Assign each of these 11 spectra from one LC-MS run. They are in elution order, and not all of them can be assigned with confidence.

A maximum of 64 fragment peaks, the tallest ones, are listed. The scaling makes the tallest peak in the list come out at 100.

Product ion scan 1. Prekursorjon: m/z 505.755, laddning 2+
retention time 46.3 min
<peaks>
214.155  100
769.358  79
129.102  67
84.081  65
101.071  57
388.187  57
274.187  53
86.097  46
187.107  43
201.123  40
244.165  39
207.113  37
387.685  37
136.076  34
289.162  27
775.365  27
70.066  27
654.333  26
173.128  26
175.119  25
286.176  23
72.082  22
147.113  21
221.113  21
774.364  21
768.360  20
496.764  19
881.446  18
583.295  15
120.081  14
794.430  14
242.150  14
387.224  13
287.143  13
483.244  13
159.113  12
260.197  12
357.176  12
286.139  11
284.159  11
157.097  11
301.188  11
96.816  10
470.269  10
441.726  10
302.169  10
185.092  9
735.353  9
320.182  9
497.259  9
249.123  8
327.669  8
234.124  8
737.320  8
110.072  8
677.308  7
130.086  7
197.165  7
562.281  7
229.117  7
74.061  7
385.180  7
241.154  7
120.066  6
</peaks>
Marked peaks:
* 175.119 = y_1
* 274.187 = y_2
* 583.295 = y_5
* 654.333 = y_6
* 327.669 = y_6²⁺
* 769.358 = y_7
* 385.180 = y_7²⁺
* 441.726 = y_8²⁺
* 242.150 = b_2
* 357.176 = b_3
* 737.320 = b_7
* 101.071 = a_1
* 214.155 = a_2
* 72.082 = Imm-V
* 86.097 = Imm-L/I
* 110.072 = Imm-H
Hits:
* [+57.0215]-ALDAGHDVR, 0.75

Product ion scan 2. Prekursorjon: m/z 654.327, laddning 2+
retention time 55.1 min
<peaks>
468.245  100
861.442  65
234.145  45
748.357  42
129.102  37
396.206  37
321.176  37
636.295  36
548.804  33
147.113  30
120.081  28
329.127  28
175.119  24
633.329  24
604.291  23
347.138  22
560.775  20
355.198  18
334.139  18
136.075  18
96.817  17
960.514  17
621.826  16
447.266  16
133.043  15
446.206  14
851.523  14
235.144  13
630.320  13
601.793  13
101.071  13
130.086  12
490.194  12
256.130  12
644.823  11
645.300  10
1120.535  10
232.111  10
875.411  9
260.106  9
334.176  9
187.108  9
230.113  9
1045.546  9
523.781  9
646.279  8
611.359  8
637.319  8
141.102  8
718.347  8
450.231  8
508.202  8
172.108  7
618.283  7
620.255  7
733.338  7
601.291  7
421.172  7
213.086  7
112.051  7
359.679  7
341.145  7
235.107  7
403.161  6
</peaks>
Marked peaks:
* 147.113 = y_1
* 447.266 = y_4
* 633.329 = y_6
* 748.357 = y_7
* 861.442 = y_8
* 960.514 = y_9
* 1120.535 = y_10
* 560.775 = y_10²⁺
* 604.291 = y_11²⁺
* 187.108 = b_2
* 347.138 = b_3
* 446.206 = b_4
* 129.102 = y_1-H2O
* 130.086 = y_1-NH3
* 329.127 = b_3-H2O
* 644.823 = precursor-H2O²⁺
* 133.043 = Imm-C(cam)
Hits:
* VSC[+57.0215]VIDADSGRK as its M+1 isotope, 0.99
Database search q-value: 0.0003

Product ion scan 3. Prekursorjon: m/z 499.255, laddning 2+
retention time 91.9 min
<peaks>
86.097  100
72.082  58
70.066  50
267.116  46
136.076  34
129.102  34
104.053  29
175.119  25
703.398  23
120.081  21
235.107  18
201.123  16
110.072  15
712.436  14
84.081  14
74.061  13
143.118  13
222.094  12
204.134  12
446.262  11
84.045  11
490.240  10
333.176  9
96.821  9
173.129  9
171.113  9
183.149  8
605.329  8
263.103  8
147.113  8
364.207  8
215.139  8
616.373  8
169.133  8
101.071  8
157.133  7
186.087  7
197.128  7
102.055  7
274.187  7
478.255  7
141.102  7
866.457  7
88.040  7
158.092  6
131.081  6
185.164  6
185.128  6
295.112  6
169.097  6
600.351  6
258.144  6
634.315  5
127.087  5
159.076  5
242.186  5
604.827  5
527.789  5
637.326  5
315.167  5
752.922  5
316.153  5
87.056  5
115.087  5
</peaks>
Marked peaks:
* 147.113 = y_1
* 333.176 = y_2
* 446.262 = y_3
* 616.373 = y_5
* 703.398 = y_6
* 866.457 = y_7
* 295.112 = b_2
* 129.102 = y_1-H2O
* 315.167 = y_2-H2O
* 316.153 = y_2-NH3
* 267.116 = a_2
* 258.144 = int SGI
* 84.081 = Imm-K-NH3
* 86.097 = Imm-L/I
* 104.053 = Imm-M
* 136.076 = Imm-Y
Hits:
* MYSGILE[+57.0215]K, 0.70

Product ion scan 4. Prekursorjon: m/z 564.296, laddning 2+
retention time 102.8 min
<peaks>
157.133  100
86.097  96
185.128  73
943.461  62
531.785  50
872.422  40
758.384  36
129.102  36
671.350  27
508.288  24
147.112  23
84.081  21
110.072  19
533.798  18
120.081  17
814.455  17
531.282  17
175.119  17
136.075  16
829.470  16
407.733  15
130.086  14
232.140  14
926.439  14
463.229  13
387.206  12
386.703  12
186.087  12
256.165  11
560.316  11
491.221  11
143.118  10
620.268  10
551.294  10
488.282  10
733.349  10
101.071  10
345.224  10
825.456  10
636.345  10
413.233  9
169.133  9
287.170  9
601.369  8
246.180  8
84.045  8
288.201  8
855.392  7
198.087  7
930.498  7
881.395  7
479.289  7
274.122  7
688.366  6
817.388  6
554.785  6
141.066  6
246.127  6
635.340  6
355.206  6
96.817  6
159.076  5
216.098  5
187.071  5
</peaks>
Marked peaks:
* 175.119 = y_1
* 232.140 = y_2
* 345.224 = y_3
* 508.288 = y_4
* 671.350 = y_5
* 758.384 = y_6
* 872.422 = y_7
* 943.461 = y_8
* 185.128 = b_2
* 256.165 = b_3
* 855.392 = y_7-NH3
* 926.439 = y_8-NH3
* 463.229 = y_8-H2O²⁺
* 157.133 = a_2
* 186.087 = int AN
* 86.097 = Imm-L/I
* 136.075 = Imm-Y
Hits:
* ALANSYYLGR, 0.99
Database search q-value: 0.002 | Peptide ends: one end was not made by the enzyme

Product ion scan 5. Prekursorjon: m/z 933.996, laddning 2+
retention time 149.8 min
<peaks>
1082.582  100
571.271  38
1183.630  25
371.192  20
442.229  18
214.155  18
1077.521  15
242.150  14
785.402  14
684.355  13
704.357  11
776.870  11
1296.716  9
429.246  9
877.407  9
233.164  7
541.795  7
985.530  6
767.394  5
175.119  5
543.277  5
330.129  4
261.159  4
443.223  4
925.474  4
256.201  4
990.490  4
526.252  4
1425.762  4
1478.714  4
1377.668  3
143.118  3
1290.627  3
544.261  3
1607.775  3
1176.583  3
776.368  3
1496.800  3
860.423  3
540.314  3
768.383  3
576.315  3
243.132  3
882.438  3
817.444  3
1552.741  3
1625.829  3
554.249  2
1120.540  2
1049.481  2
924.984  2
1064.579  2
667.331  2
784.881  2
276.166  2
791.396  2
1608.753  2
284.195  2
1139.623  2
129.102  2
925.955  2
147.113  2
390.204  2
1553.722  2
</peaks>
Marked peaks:
* 175.119 = y_1
* 276.166 = y_2
* 704.357 = y_6
* 817.444 = y_7
* 985.530 = y_9
* 1082.582 = y_10
* 541.795 = y_10²⁺
* 1183.630 = y_11
* 1296.716 = y_12
* 1425.762 = y_13
* 1496.800 = y_14
* 1625.829 = y_15
* 242.150 = b_2
* 371.192 = b_3
* 442.229 = b_4
* 571.271 = b_5
* 684.355 = b_6
* 785.402 = b_7
* 1064.579 = y_10-H2O
* 767.394 = b_7-H2O
* 214.155 = a_2
* 543.277 = a_5
* 924.984 = precursor-H2O²⁺
* 925.474 = precursor-NH3²⁺
* 243.132 = int IE
* 330.129 = int EAE
Hits:
* [+57.0215]-AIEAELTPPALPTTETR, 0.70

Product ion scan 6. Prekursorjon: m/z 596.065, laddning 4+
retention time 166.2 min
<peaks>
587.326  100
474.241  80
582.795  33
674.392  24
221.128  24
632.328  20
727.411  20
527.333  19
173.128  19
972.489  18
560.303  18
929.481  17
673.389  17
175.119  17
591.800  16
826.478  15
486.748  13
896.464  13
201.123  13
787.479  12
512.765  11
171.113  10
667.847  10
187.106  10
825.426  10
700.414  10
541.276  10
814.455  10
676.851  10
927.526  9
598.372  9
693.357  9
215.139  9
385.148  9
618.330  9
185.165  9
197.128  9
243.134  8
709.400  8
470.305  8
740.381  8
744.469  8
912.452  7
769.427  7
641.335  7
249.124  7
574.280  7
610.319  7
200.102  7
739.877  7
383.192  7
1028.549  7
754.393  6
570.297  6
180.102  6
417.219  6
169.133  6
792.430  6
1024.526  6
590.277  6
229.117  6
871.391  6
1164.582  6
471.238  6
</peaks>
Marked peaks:
* 175.119 = y_1
* 417.219 = y_3
* 474.241 = y_4
* 587.326 = y_5
* 700.414 = y_6
* 814.455 = y_7
* 929.481 = y_8
* 1028.549 = y_9
* 754.393 = b_7
* 825.426 = b_8
* 896.464 = b_9
* 1024.526 = b_10
* 512.765 = b_10²⁺
* 541.276 = b_11²⁺
* 591.800 = b_12²⁺
* 641.335 = b_13²⁺
* 676.851 = b_14²⁺
* 570.297 = y_5-NH3
* 912.452 = y_8-NH3
* 197.128 = b_2-CH4SO
* 1164.582 = b_12-H2O
* 582.795 = b_12-H2O²⁺
* 632.328 = b_13-H2O²⁺
* 667.847 = b_14-H2O²⁺
* 171.113 = int VA
* 173.128 = int TV-CO
* 200.102 = int AQ
* 201.123 = int TV
Hits:
* LM[+15.9949]LAHTAAAQGTVAVDNILGQNR as its M+1 isotope, 0.90
* LMLAH[+15.9949]TAAAQGTVAVDNILGQNR as its M+1 isotope, 0.10
Same sequence; the site is what is uncertain.
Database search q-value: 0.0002

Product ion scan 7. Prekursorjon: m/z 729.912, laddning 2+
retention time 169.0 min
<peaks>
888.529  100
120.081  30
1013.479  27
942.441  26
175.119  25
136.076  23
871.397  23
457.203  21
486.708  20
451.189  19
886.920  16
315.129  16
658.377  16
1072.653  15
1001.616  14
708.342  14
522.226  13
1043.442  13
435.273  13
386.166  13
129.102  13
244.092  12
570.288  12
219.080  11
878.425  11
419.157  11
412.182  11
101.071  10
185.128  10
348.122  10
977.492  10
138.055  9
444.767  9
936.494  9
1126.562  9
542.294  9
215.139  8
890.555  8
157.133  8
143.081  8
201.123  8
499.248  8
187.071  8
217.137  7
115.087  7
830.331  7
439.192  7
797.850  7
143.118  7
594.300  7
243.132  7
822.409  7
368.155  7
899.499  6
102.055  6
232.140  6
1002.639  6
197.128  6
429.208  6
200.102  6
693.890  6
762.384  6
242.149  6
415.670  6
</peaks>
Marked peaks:
* 175.119 = y_1
* 435.273 = y_3
* 888.529 = y_7
* 444.767 = y_7²⁺
* 1001.616 = y_8
* 1072.653 = y_9
* 658.377 = y_12²⁺
* 693.890 = y_13²⁺
* 143.081 = b_2
* 200.102 = b_3
* 386.166 = b_5
* 457.203 = b_6
* 570.288 = b_7
* 368.155 = b_5-H2O
* 439.192 = b_6-H2O
* 115.087 = a_2
* 429.208 = a_6
* 542.294 = a_7
* 244.092 = int GGE
* 315.129 = int AGGE
* 102.055 = Imm-E
* 120.081 = Imm-F
Hits:
* AAGGEALPLKDLFR as its M+1 isotope, 0.99
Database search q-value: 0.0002

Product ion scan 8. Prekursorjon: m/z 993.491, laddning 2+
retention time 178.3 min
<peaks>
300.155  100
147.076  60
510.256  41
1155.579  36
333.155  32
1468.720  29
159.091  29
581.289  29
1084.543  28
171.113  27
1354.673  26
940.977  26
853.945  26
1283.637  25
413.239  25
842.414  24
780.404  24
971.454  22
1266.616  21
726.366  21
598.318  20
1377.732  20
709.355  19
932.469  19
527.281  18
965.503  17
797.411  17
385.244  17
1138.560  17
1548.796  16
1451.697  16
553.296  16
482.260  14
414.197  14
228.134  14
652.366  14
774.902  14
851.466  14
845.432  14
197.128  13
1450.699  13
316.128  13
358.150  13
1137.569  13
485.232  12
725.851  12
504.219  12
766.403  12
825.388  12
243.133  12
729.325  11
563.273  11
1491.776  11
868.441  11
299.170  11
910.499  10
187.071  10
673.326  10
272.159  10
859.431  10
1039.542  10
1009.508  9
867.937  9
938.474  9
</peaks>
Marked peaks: nothing assigned
Hits: unknown

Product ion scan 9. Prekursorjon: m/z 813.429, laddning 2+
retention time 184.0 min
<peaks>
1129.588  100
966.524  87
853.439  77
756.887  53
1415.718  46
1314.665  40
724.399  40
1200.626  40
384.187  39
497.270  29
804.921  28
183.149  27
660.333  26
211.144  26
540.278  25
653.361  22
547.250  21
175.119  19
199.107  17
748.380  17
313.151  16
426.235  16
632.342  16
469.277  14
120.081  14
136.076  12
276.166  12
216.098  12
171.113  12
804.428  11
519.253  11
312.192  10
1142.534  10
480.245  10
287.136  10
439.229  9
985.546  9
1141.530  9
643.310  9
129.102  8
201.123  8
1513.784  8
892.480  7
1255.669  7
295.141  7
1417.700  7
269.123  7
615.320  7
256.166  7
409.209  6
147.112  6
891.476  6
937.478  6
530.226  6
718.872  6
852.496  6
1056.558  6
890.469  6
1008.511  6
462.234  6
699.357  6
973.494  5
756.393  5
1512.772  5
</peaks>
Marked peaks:
* 175.119 = y_1
* 276.166 = y_2
* 439.229 = y_3
* 540.278 = y_4
* 653.361 = y_5
* 724.399 = y_6
* 853.439 = y_7
* 966.524 = y_8
* 1129.588 = y_9
* 1200.626 = y_10
* 1314.665 = y_11
* 1415.718 = y_12
* 1512.772 = y_13
* 756.887 = y_13²⁺
* 211.144 = b_2
* 312.192 = b_3
* 426.235 = b_4
* 497.270 = b_5
* 660.333 = b_6
* 973.494 = b_9
* 699.357 = y_12-H2O²⁺
* 748.380 = y_13-NH3²⁺
* 409.209 = b_4-NH3
* 480.245 = b_5-NH3
* 643.310 = b_6-NH3
* 756.393 = b_7-NH3
* 183.149 = a_2
* 469.277 = a_5
* 632.342 = a_6
* 804.428 = precursor-H2O²⁺
* 804.921 = precursor-NH3²⁺
* 171.113 = int PT-CO
* 199.107 = int PT
* 216.098 = int TN
* 269.123 = int TNA-H2O
* 287.136 = int TNA
* 295.141 = int PTN-H2O
* 313.151 = int PTN
* 384.187 = int PTNA
* 462.234 = int NAYI
* 547.250 = int PTNAY
* 136.076 = Imm-Y
* 1513.784 = y_13+i
Hits:
* LPTNAYIEALTYTR, 0.99
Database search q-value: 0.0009 | Peptide ends: one end was not made by the enzyme

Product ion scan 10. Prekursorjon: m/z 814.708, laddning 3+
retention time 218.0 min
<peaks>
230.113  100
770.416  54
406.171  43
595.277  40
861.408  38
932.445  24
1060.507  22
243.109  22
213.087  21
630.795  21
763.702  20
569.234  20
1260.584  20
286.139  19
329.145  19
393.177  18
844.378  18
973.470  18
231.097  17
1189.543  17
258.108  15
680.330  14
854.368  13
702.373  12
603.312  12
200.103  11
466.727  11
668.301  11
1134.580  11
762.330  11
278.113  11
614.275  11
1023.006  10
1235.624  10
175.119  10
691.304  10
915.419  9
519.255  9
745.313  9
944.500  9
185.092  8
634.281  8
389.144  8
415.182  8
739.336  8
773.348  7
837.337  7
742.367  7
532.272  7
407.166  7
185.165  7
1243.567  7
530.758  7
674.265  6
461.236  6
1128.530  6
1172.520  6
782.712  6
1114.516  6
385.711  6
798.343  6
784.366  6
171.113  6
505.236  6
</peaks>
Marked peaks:
* 230.113 = y_2
* 393.177 = y_3
* 798.343 = y_6
* 519.255 = b_5
* 634.281 = b_6
* 861.408 = b_8
* 932.445 = b_9
* 1060.507 = b_10
* 1189.543 = b_11
* 1260.584 = b_12
* 213.087 = y_2-NH3
* 745.313 = b_7-NH3
* 844.378 = b_8-NH3
* 915.419 = b_9-NH3
* 1172.520 = b_11-NH3
* 1243.567 = b_12-NH3
* 243.109 = int AGN
* 286.139 = int AVD
* 329.145 = int AQE
* 406.171 = int YNQ
* 415.182 = int EAVD
* 505.236 = int VYNQ
* 569.234 = int YNQY
Hits:
* LAGNYDQVAQEAVDAVYNQYPN, 0.99
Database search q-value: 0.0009 | Peptide ends: one end was not made by the enzyme

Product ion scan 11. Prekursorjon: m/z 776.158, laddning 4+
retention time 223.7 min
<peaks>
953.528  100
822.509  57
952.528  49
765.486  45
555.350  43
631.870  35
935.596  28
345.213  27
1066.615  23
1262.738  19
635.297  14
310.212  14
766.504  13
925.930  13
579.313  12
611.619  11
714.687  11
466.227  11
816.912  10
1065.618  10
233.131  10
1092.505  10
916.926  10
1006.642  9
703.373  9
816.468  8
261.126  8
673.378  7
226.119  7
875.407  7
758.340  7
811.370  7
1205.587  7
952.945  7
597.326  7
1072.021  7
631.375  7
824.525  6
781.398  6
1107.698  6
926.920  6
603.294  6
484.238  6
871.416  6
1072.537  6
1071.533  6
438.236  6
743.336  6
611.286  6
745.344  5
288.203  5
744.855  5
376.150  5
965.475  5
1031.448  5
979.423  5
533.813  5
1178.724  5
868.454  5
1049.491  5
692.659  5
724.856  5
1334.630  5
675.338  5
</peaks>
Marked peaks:
* 345.213 = y_3
* 555.350 = y_5
* 765.486 = y_7
* 822.509 = y_8
* 935.596 = y_9
* 1178.724 = y_12
* 261.126 = b_2
* 376.150 = b_3
* 979.423 = b_8
* 1092.505 = b_9
* 1205.587 = b_10
* 603.294 = b_10²⁺
* 1334.630 = b_11
* 811.370 = b_14²⁺
* 875.407 = b_15²⁺
* 925.930 = b_16²⁺
* 744.855 = b_13-H2O²⁺
* 745.344 = b_13-NH3²⁺
* 916.926 = b_16-H2O²⁺
* 952.945 = b_17-NH3²⁺
* 233.131 = a_2
Hits:
* M[+15.9949]LDLSC[+57.0215]DKIIETADQTAATAIGPIPLPTK as its M+2 isotope, 0.99
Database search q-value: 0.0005

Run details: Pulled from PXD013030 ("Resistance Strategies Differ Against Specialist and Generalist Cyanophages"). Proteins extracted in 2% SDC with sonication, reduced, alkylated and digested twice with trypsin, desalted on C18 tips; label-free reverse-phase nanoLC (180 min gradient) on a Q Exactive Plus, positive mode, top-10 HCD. Experimental condition: organism: Synechococcus; treatment: cyanophage infection. Proteins were cut into peptides with trypsin. Fragmentation | HCD.